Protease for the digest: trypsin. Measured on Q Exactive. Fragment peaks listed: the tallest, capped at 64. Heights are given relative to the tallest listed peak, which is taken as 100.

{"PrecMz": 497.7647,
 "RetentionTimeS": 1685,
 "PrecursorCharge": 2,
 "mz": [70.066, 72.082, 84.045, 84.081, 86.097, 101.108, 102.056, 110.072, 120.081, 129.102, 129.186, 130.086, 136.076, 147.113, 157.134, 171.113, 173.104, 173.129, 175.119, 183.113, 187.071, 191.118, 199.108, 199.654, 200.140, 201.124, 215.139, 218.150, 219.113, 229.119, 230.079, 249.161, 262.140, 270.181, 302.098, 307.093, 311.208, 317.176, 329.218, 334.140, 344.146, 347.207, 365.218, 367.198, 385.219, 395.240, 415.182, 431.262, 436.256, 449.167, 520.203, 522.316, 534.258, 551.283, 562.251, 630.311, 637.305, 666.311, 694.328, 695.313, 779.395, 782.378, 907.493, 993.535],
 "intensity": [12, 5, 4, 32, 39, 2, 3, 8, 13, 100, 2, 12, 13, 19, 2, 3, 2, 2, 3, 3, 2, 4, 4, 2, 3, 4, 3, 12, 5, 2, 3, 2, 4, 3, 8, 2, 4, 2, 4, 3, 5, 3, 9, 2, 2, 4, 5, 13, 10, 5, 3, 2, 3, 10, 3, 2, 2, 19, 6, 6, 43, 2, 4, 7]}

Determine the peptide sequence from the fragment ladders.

The 2+ precursor ion, m/z 497.7647, has neutral mass 993.515 Da.

y series, C-terminal residue first, counted from water plus a proton (19.018):
y1 147.113: +128.095 = K
y2 218.150: +71.037 = A
y3 365.218: +147.068 = F
y4 436.256: +71.038 = A
y5 551.283: +115.027 = D
y6 666.311: +115.028 = D
y7 779.395: +113.084 = L/I
y8 907.493: +128.098 = K
Beyond the last y ion, up to the whole peptide (MH+): 87.03 = S

b ladder, read from the N-terminal end, beginning with a proton (1.007):
b 329.218: +328.211 = a stretch of undetermined residues
b 630.311: +301.093 = maybe D + W; order not shown
Last b ion to whole peptide (MH+, less water): 346.20 = a stretch of undetermined residues

Record: peptide SKLDDAFAK, matched; mass 993.513 Da, calculated. The ladders do not distinguish L from I.

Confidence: confident, 99%
Fragment assignments:
147.113 y1
218.150 y2
365.218 y3
436.256 y4
551.283 y5
666.311 y6
779.395 y7
907.493 y8
329.218 b3
630.311 b6
129.102 y1-H2O
130.086 y1-NH3
200.140 y2-H2O
201.124 y2-NH3
347.207 y3-H2O
534.258 y5-NH3
199.108 b2-NH3
311.208 b3-H2O
187.071 internal-DA
191.118 internal-AF-CO
219.113 internal-AF
229.119 internal-LD
302.098 internal-DDA
334.140 internal-DAF
344.146 internal-LDD
415.182 internal-LDDA
449.167 internal-DDAF
84.081 K-NH3 immonium
86.097 L/I immonium
101.108 K immonium
120.081 F immonium